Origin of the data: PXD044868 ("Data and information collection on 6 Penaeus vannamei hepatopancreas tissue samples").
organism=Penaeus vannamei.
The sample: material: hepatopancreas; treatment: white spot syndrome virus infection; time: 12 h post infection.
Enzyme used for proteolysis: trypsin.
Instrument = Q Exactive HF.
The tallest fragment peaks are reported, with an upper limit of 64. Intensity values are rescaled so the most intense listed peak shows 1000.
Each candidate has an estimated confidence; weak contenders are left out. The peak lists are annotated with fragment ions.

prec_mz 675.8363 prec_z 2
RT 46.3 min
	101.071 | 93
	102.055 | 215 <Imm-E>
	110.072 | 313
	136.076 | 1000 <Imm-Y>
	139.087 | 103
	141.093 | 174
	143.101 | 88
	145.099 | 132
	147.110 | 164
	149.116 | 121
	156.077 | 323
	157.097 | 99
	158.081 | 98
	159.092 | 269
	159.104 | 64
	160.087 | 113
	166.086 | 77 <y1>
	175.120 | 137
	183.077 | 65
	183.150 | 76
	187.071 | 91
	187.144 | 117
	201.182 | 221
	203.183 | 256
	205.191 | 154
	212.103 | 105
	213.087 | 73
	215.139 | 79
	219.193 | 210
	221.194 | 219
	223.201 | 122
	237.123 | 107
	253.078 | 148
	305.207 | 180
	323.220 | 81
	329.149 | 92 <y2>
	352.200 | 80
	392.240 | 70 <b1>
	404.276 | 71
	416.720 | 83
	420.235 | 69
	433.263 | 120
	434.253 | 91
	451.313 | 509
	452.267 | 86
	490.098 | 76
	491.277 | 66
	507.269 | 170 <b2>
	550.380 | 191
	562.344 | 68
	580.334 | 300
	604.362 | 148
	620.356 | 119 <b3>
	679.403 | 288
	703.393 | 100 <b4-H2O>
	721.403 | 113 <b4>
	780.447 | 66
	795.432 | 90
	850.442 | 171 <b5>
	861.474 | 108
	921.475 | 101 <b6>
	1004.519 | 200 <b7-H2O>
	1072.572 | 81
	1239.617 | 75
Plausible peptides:
#1 [iTRAQ8plex]-SDLTEATYF, near certain, 99%
Calculated mass: 1349.6658 Da
Share of listed intensity explained: 25%
Bonds covered: 8 of 8
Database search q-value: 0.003
Source protein: Malate dehydrogenase (C7M84_009706, A0A423T5Y1)
Taxon: Penaeus vannamei
Neutral mass: 1349.658 Da
Cleavage: one end was not made by the enzyme
Residues whose order the peaks leave open: none